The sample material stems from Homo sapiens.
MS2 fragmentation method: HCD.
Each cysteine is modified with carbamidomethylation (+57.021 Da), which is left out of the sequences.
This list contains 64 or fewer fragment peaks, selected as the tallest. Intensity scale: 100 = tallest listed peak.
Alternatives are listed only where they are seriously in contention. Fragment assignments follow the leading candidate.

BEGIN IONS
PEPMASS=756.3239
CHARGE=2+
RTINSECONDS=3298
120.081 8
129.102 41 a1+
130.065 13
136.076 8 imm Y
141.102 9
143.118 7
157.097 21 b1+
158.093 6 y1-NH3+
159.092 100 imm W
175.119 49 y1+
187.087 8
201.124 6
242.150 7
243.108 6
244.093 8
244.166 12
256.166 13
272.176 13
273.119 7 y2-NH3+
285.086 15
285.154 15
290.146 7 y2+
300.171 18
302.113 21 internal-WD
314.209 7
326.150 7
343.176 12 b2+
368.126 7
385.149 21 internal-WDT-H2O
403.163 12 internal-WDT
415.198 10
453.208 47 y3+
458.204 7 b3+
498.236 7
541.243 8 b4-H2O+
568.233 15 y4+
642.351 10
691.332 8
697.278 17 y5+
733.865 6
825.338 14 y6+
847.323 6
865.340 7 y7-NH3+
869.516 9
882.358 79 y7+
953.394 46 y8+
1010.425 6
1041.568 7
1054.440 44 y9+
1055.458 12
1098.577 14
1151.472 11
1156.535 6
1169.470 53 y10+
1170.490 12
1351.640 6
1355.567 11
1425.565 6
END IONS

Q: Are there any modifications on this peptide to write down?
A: Yes, as follows: carbamylation on the N-terminus.

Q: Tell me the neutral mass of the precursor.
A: Subtract 1.00728 from the m/z and multiply the result by 2: 1510.633 Da.

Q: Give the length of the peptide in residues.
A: Length: 12 residues.

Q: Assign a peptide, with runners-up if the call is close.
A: (carb)-LWDTAGQEDYDR
P(correct): 99%

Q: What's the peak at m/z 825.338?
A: For m/z 825.338, the assignment is y6+: the last 6 residues (QEDYDR), charge 1+.